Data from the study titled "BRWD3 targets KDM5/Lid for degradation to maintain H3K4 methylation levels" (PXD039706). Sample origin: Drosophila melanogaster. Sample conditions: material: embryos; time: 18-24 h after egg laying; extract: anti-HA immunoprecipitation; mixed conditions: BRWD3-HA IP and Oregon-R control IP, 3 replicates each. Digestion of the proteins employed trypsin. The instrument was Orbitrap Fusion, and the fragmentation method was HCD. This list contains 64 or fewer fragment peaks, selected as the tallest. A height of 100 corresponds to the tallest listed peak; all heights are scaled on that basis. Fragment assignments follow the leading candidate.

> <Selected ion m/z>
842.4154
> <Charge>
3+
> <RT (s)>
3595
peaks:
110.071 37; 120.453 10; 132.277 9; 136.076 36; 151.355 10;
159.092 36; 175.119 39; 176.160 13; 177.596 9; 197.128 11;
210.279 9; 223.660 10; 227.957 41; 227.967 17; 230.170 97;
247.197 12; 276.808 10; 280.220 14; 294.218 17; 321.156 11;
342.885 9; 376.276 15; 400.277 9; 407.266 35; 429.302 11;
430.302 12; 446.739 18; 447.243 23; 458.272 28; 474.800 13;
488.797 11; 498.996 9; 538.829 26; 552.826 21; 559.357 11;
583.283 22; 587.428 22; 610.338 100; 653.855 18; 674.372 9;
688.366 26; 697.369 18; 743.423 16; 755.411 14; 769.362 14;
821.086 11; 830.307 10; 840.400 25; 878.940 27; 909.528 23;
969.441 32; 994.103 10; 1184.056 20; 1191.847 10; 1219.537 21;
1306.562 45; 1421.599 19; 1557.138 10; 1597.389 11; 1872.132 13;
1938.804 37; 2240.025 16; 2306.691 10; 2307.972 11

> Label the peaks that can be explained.
610.338 is b6(2+), 230.170 is cleaved tag, 1306.562 is y11, 175.119 is y1, 1938.804 is y16, 159.092 is imm. W, 136.076 is imm. Y, 407.266 is b3(2+), 969.441 is y8, 878.940 is b11(2+), 688.366 is b8-H2O(2+), 840.400 is y7, 587.428 is b1, 583.283 is y5, 1219.537 is y10, 552.826 is b5(2+), 1421.599 is y12, 697.369 is b8(2+), 653.855 is b7(2+), 294.218 is b1(2+), 769.362 is y6, 321.156 is y2-NH3, 488.797 is b4(2+)

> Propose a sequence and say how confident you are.
(tmt)-K(tmt)PEYQDSSYEAWSGTYR
Estimated confidence: 99%

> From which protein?
LD23292p (Mcr, Q9VLT3), residues 457 to 473.